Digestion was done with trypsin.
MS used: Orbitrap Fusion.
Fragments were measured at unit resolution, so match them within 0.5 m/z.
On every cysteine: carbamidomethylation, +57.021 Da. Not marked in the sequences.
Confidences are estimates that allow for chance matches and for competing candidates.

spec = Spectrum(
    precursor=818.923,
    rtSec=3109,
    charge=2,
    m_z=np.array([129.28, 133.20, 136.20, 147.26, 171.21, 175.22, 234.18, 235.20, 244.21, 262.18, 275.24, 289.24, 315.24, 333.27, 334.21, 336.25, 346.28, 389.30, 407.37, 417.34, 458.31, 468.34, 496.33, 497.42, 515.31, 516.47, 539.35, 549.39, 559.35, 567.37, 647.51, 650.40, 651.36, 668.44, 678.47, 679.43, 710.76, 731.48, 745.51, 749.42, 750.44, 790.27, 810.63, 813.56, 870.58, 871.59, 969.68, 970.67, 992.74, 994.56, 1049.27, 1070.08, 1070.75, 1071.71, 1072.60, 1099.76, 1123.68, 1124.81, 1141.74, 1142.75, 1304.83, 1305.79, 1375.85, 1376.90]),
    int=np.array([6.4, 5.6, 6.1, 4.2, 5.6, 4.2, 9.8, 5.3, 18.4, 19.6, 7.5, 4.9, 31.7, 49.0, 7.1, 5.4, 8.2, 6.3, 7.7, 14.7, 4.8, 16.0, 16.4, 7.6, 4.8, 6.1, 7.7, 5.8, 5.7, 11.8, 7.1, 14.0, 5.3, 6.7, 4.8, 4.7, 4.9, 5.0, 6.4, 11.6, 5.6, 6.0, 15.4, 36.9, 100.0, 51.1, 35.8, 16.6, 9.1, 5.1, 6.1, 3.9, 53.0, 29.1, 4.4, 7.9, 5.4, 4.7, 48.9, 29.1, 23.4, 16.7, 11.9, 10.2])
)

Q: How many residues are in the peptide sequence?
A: A total of 17 residues.

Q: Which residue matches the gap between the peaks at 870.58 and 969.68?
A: Observed 99.10, residue mass 99.07, matched to valine (V).

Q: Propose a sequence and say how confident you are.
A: CTAYATVGPSLVAAGAK, probability 99%

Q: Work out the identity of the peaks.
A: 129.28 -> y1-H2O+, 133.20 -> a1+, 136.20 -> imm(Y), 147.26 -> y1+, 234.18 -> a2+, 244.21 -> b2-H2O+, 262.18 -> b2+, 275.24 -> y3+, 315.24 -> b3-H2O+, 333.27 -> b3+, 346.28 -> y4+, 407.37 -> y9++, 417.34 -> y5+, 468.34 -> a4+, 496.33 -> b4+, 516.47 -> y6+, 539.35 -> a5+, 549.39 -> b5-H2O+, 567.37 -> b5+, 650.40 -> b6-H2O+, 668.44 -> b6+, 749.42 -> b7-H2O+, 813.56 -> y9+, 870.58 -> y10+, 871.59 -> y10+ isotope, 969.68 -> y11+, 970.67 -> y11+ isotope, 1070.75 -> y12+, 1071.71 -> y12+ isotope, 1123.68 -> y13-H2O+, 1141.74 -> y13+, 1142.75 -> y13+ isotope, 1304.83 -> y14+, 1305.79 -> y14+ isotope, 1375.85 -> y15+, 1376.90 -> y15+ isotope

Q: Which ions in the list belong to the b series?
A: b2, b3, b4, b5 and b6.

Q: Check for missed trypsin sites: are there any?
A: Count: 0.